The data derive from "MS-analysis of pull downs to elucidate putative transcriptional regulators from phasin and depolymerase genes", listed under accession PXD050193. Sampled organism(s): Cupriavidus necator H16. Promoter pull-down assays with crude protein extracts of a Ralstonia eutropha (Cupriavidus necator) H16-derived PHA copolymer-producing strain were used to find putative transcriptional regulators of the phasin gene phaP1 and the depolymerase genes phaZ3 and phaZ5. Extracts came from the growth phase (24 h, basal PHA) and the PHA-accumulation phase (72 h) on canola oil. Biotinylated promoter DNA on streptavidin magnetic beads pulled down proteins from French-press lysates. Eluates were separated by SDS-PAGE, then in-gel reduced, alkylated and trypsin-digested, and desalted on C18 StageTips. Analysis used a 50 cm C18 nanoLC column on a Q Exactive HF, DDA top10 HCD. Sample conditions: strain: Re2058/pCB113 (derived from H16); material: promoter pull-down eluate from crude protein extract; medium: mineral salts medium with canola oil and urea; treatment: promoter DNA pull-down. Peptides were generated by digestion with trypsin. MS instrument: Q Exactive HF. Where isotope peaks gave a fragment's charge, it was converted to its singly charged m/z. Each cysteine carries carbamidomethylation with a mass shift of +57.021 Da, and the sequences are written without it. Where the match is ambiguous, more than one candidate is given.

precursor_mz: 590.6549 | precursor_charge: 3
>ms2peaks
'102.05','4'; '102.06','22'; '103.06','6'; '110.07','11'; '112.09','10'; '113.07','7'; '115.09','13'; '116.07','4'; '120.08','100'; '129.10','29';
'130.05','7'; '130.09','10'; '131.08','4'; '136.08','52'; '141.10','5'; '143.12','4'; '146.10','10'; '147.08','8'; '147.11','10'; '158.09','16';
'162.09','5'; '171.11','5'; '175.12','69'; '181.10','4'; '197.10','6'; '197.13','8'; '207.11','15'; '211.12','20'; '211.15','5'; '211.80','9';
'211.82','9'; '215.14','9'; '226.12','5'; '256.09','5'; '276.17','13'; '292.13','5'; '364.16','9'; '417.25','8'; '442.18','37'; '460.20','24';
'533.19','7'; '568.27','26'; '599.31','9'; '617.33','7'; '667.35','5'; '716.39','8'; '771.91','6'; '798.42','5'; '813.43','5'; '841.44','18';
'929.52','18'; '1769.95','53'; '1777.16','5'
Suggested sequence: ARLEELEGRVAELER - secure, 99%
Molecular formula: C74H128N24O26; Theoretical neutral mass: 1768.9432 Da; Precursor error: -0.2 ppm; Intensity explained: 35%; Bond coverage: 7 of 14
Ion assignments:
102.06 E immonium
112.09 R-NH3 immonium
158.09 y1-NH3
175.12 y1
211.12 b2-NH3
417.25 y3
599.31 b5
617.33 y5
716.39 y6
771.91 y13(2+)
798.42 b14(2+)
841.44 b7
929.52 y8
1769.95 p